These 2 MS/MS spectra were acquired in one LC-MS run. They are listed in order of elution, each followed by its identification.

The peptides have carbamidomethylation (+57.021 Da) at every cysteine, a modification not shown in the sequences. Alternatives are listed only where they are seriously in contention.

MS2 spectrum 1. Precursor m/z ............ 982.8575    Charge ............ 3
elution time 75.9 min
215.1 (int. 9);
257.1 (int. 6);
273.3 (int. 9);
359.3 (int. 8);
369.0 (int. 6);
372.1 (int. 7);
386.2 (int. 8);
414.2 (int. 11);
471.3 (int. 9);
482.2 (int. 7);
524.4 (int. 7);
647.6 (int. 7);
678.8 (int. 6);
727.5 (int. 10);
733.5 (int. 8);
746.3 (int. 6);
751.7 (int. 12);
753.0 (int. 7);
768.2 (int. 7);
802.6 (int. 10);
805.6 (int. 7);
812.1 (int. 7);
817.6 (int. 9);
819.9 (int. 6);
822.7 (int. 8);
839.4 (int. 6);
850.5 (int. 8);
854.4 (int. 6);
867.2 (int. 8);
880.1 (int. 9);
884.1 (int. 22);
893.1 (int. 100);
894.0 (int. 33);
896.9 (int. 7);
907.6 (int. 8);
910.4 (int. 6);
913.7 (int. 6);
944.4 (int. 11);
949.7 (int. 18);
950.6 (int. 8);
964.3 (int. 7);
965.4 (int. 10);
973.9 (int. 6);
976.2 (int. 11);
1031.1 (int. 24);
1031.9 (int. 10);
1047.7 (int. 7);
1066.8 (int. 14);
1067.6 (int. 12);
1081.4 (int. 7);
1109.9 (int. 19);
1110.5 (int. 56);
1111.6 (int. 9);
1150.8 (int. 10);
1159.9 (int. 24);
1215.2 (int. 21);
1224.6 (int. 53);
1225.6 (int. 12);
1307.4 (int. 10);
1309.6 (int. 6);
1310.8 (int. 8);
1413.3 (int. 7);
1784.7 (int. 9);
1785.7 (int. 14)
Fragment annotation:
y11: 1307.4
y16: 1784.7
y16++: 893.1
y17++ +I: 949.7
y18++ +Y: 1031.1
y19++ +A: 1066.8
y20++ +S: 1110.5
y21++ +V: 1159.9
y22++ +E: 1224.6
y24++ +GI: 1309.6
b2 +LT: 215.1
b4 +NG: 386.2
b16++: 819.9
b4-NH3: 369.0
y13++ or b15++: 751.7
y16-H2O++ or y16-NH3++: 884.1
y21-H2O++ or y21-NH3++: 1150.8
y22-H2O++ or b23-NH3++: 1215.2
Best hit: LTNGIEVSAYIPGEGHNLQEHSVVLIR isolated at M+1 (fairly high, 90%)
Modifications: none
Matched intensity: 50%
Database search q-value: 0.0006
Order taken from the database: L1-T2, P12-H16, N17-R27

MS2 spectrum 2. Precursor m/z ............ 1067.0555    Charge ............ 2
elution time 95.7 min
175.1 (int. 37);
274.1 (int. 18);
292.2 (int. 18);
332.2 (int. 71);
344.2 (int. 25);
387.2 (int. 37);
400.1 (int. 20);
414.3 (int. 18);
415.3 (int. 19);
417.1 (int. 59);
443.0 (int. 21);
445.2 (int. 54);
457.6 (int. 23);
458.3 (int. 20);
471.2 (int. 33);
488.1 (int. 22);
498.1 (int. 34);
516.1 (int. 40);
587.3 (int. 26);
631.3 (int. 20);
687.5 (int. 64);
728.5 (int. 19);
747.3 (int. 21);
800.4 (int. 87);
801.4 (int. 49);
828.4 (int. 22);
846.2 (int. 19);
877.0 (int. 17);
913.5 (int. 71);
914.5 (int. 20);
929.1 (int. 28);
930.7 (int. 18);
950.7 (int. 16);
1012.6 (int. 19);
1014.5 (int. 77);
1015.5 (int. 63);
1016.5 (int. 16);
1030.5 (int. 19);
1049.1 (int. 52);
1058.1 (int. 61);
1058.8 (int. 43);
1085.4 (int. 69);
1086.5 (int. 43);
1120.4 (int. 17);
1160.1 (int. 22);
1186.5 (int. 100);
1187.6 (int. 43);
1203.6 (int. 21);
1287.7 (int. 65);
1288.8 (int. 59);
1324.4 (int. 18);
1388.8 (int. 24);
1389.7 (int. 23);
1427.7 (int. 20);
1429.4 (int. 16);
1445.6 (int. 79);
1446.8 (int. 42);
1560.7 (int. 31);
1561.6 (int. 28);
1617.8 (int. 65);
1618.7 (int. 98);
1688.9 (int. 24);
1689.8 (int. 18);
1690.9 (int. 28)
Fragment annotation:
y1 +R: 175.1
y2 +V: 274.1
y3 +I: 387.2
y4 +A: 458.3
y6 +TQ: 687.5
y7 +L: 800.4
y8 +L: 913.5
y9 +T: 1014.5
y10 +A: 1085.4
y11 +T: 1186.5
y12 +T: 1287.7
y13 +T: 1388.8
y14 +G: 1445.6
y15 +D: 1560.7
y16 +G: 1617.8
y17 +A: 1688.9
b3 +TN(deam)D: 332.2
b4 +I: 445.2
b5 +A: 516.1
b9: 846.2
y14-H2O: 1427.7
b5-H2O: 498.1
b9-H2O: 828.4
a4: 417.1
a5: 488.1
prec-H2O++: 1058.1
y7 iso1: 801.4
y8 iso1: 914.5
y10 iso1: 1086.5
y11 iso1: 1187.6
y12 iso1: 1288.8
y13 iso1: 1389.7
y14 iso1: 1446.8
y15 iso1: 1561.6
y17 iso1: 1689.8
Best hit: TN(deam)DIAGDGTTTATLLTQAIVR (high, 98%)
Modifications: deamidation on N2
Matched intensity: 67%
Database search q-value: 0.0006
Order taken from the database: T1-D3, T16-Q17

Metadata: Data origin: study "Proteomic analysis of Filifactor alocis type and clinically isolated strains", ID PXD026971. Taxon: Filifactor alocis. Enzymatic digestion was performed using trypsin. Precursors were fragmented using HCD; instrument: Orbitrap Fusion. Expect fragment mass errors of up to 0.5 m/z.